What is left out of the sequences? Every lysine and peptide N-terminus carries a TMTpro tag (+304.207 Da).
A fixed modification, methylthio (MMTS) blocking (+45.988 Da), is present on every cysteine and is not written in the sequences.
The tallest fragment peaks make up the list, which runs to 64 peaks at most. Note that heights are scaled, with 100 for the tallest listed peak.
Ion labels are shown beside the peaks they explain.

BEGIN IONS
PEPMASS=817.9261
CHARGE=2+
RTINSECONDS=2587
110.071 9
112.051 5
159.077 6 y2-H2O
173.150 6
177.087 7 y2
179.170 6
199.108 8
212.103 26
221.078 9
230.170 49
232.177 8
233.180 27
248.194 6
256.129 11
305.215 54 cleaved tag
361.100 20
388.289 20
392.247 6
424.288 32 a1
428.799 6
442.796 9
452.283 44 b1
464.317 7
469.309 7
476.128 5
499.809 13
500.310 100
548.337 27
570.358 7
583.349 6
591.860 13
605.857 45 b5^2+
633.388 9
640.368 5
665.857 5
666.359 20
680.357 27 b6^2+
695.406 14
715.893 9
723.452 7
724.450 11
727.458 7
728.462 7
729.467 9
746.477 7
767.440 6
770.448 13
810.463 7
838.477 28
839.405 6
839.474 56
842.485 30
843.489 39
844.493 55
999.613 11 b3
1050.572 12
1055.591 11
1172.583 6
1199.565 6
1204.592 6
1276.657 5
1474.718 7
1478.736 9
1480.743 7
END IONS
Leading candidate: FKDPNCVGT
Match confidence: 98%
Mods: only the fixed ones
Elemental formula: C59[13C]14H117N13[15N]4O20S2
Theoretical neutral mass: 1633.8453 Da
Error: -4.7 ppm
Bond coverage: 5 of 8
Protein match: DAZ-associated protein 1 (DAZAP1, Q96EP5)
Species: Homo sapiens
Termini: one end was not made by the enzyme
Stretches of unproven order: K2-D3, P4-N5, G8-T9

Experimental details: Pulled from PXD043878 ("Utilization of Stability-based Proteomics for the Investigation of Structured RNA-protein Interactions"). Species of origin: Homo sapiens. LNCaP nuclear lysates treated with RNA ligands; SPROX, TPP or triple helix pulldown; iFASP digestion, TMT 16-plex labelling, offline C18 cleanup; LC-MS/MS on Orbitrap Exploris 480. Cleaved with trypsin. The peptide ions were fragmented by HCD; the mass spectrometer was Orbitrap Exploris 480.